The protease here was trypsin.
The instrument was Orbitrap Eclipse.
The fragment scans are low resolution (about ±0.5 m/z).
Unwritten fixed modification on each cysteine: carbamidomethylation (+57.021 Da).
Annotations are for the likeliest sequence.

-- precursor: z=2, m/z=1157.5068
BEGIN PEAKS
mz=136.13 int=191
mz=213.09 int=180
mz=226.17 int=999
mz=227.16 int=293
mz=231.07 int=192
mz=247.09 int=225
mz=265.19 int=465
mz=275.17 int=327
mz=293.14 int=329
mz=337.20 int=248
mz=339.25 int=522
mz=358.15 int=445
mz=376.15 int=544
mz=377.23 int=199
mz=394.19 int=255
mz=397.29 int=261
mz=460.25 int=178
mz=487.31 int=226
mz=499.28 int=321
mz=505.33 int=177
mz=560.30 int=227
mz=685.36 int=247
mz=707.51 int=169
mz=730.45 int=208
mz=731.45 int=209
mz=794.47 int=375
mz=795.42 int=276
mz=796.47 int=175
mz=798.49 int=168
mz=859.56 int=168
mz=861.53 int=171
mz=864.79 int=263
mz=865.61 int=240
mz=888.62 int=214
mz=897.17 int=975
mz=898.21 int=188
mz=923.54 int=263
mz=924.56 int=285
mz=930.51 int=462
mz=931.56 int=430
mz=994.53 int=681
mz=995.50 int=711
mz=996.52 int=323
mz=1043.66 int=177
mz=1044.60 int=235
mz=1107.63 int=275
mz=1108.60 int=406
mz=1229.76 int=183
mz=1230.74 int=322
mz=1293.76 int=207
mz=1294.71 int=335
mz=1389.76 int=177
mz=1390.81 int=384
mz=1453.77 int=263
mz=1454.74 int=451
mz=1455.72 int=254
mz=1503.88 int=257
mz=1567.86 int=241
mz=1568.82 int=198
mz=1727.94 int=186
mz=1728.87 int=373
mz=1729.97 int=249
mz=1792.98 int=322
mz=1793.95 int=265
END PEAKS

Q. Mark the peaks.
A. y8 994.53 | b3-H2O 376.15 | a2 265.19 | y6 794.47 | b2 293.14 | b2-H2O 275.17 | y9 1107.63 | y11 1453.77 | y7 923.54 | y3 397.29 | b3 394.19 | y4 560.30 | b6-NH3 731.45 | b6-H2O 730.45 | y10 1293.76 | b3-H2O 13C 377.23 | Imm-Y 136.13 | b4-H2O 505.33 | b7 861.53 | y5 707.51

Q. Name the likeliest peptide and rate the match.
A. EYTEPQLCWIAESM[+15.9949]YSYK
Reliability: 0.99

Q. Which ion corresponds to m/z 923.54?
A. The m/z 923.54 peak is y7, meaning the last 7 residues (ESMYSYK), charge 1+.

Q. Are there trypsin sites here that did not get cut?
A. There are none.

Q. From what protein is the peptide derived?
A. Uncharacterized protein (TGME49_314080, A0A125YNQ9), residues 71 to 88.

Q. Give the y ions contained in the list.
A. y3, y4, y5, y6, y7, y8, y9, y10 and y11.